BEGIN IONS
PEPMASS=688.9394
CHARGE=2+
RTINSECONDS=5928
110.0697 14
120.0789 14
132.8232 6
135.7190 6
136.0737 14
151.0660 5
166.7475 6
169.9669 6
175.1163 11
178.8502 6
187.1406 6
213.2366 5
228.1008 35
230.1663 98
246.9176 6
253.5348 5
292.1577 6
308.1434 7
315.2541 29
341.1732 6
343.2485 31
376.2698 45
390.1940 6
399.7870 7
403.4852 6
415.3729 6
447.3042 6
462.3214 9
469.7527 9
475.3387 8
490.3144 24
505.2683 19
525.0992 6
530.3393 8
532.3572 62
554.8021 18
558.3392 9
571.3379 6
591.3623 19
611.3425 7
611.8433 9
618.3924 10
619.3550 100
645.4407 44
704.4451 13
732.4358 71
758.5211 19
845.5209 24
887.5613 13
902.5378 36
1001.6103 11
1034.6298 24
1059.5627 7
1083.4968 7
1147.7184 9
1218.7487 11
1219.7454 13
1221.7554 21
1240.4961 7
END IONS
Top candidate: (+229.16)-LFEIIGVK(+229.16)
Posterior probability: 0.99
Elemental formula: C61[13C]8H115N11[15N]2O15 | Precursor error: -14.7 ppm | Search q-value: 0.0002 | Source protein: Tumor necrosis factor receptor superfamily member 21 (Tnfrsf21, Q9EPU5) | Protein positions: 628-635 | Organism: Mus musculus | Measured neutral mass: 1375.864 Da | Order taken from the database: none
Fragment ions:
- imm F, 120.08
- whole tag, 230.17
- a1, 315.25
- b1, 343.25
- y1, 376.27
- int(FEI), 390.19
- a2, 462.32
- y2, 475.34
- b2, 490.31
- y3, 532.36
- a3, 591.36
- b3, 619.36
- y4, 645.44
- a4, 704.45
- b4, 732.44
- y5, 758.52
- b5, 845.52
- y6, 887.56
- b6, 902.54
- b7, 1001.61
- y7, 1034.63

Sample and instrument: Sample species: Mus musculus. Sample details: run type: fraction series; material: striatum; mixed conditions: vehicle + L-dopa and sitagliptin + L-dopa; fraction: fraction 05. Cleavage enzyme: trypsin. Tandem mass spectra were obtained on Orbitrap Exploris 240 by means of HCD fragmentation.